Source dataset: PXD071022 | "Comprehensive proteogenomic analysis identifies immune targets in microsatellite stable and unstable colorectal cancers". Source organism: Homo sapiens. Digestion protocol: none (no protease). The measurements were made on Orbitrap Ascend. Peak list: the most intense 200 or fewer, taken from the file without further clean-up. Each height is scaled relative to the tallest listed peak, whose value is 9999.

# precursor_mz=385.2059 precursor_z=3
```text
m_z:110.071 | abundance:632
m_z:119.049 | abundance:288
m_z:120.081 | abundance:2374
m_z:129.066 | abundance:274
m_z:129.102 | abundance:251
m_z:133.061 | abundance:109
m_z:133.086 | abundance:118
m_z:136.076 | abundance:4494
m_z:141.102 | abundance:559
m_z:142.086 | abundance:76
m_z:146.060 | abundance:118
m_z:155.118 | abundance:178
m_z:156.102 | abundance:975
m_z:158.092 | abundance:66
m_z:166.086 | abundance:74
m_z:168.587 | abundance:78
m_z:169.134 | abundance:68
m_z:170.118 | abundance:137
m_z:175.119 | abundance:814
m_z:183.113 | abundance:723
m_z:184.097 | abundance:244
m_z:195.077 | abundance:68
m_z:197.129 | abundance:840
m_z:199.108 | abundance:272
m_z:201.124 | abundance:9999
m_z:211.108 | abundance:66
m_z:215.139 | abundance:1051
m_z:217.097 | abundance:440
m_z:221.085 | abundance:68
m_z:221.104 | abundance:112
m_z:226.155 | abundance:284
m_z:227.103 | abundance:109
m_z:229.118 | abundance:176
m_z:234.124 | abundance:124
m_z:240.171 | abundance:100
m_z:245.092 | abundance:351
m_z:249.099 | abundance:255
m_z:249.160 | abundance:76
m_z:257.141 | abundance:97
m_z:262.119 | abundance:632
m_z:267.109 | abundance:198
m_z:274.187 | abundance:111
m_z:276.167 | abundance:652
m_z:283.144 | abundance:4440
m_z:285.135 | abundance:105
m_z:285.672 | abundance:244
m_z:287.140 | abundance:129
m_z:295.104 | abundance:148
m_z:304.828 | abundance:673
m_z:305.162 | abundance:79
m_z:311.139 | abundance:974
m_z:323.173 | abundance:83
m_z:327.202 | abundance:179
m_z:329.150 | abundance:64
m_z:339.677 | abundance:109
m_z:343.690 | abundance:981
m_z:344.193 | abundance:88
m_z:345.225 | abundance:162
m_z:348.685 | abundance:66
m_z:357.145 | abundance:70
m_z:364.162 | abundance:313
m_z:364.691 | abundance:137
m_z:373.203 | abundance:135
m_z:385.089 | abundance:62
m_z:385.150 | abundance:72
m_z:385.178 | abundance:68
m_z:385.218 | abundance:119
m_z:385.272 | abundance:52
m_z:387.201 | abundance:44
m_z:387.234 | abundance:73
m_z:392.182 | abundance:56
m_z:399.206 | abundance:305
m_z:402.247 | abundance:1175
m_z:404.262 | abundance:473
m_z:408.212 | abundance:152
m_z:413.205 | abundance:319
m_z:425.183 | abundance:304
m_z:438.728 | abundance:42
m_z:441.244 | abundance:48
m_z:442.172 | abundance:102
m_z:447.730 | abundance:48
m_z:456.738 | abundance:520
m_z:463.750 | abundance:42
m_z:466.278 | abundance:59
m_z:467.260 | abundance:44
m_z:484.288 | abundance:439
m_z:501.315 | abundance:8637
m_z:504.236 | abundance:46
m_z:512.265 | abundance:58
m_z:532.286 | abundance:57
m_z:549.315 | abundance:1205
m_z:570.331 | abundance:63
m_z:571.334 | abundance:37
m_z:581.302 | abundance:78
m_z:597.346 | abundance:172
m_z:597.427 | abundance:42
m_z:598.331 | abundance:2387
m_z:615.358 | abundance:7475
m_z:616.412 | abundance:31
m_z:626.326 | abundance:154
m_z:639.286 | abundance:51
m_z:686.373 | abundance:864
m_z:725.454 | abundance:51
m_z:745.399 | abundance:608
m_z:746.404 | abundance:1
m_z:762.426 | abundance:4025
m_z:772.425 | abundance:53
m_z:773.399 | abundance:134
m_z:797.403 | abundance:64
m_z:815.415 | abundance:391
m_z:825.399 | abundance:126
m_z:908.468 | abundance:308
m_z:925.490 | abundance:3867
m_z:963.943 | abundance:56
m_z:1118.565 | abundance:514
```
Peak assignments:
- y1, 175.119
- y2, 276.167
- y3, 404.262
- y4, 501.315
- y5, 615.358
- y6, 762.426
- y7, 925.490
- b2, 229.118
- b3, 392.182
- y1-NH3, 158.092
- y3-NH3, 387.234
- y4-NH3, 484.288
- y5-H2O, 597.346
- y5-NH3, 598.331
- y6-NH3, 745.399
- y6-NH3++, 373.203
- y7-NH3, 908.468
- b2-H2O, 211.108
- a2, 201.124
- int PK, 226.155
- int FN-CO, 234.124
- int FN, 262.119
- int YF-CO, 283.144
- int YF, 311.139
- int PKT, 327.202
- int YFN, 425.183
- int NPKT, 441.244
- F immonium, 120.081
- Y immonium, 136.076
- y6-NH3 M+1, 746.404
Possible identities: {"DIYFNPKTR": "high, 99%"}
Bonds covered: 7 of 8
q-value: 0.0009
Precursor neutral mass: 1152.596 Da
Stretches of unproven order: D1-I2
Another precursor seems to contribute: EIPEHFGAVR/3 at m/z 385.54, with y2 274.187, y3 345.225, y4 402.247, y5 549.315, y6 686.373, y7 815.415